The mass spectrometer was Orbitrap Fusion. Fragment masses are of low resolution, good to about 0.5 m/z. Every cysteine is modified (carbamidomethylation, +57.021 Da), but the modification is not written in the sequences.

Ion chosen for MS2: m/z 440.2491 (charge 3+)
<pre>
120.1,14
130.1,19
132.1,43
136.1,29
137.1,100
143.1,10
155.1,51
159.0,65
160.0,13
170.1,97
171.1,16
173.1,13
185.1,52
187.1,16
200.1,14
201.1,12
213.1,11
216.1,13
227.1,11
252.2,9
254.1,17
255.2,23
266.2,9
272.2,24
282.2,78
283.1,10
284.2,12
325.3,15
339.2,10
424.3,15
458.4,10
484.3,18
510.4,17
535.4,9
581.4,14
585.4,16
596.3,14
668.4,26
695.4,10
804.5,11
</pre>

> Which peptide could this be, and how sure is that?
#1 WISQDK[+8.0142]EVAVK[+8.0142] [0.99]

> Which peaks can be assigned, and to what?
137.1 y1-H2O, 282.2 b2-H2O, 159.0 W immonium, 155.1 y1, 272.2 a2, 254.1 y2, 510.4 y9++, 325.3 y3, 424.3 y4, 804.5 y7